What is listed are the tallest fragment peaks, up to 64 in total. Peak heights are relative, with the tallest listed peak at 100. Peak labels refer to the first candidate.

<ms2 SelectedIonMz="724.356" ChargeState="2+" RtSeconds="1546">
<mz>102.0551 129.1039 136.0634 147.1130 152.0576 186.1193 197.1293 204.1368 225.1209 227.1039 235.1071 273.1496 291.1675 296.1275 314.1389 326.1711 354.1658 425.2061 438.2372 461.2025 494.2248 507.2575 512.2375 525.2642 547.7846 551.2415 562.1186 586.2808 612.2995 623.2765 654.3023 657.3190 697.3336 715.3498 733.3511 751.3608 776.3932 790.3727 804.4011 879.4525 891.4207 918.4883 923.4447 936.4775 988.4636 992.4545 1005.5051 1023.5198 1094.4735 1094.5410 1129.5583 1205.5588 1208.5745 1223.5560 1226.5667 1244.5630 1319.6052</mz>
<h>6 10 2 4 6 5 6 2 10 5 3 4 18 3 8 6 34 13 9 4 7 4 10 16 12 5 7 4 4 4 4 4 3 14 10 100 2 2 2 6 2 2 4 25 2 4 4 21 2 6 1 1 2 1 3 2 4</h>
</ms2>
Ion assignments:
y1 +K 147.1130
y2 +G 204.1368
y3 +S 291.1675
y4 +F 438.2372
y5 +S 525.2642
y6 +E 654.3023
y7 +P 751.3608
y8 +K 879.4525
y9 +G 936.4775
y10 +S 1023.5198
y11 +A 1094.5410
y11^2 547.7846
y12^2 +E 612.2995
b2 +(pyro)-QL 225.1209
b3 +E 354.1658
b4 +A 425.2061
b5 +S 512.2375
b9 923.4447
b12 +SFS 1244.5630
y1-H2O 129.1039
y5-H2O 507.2575
y7-H2O 733.3511
y10-H2O 1005.5051
y12-H2O 1205.5588
b5-H2O 494.2248
b6-H2O 551.2415
b8-H2O 776.3932
b10-H2O 992.4545
b12-H2O 1226.5667
a2 197.1293
a3 326.1711
prec-H2O^2 715.3498
int(PE) 227.1039
int(SF) 235.1071
int(PESF) 461.2025
imm(E) 102.0551
Interpretation: (pyro)-QLEASGKPESFSGK
P(correct): 99%
Monoisotopic mass: 1446.6991 Da
Share of listed intensity explained: 85%
Bonds covered: 12 of 13
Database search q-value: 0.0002
Residues whose order the peaks leave open: Q1-L2

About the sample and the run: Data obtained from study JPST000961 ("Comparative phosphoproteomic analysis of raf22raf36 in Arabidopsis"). Organism(s): Arabidopsis thaliana. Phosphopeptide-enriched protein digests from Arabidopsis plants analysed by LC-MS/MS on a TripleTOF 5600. The digest was prepared with trypsin. MS/MS acquired on TripleTOF 5600.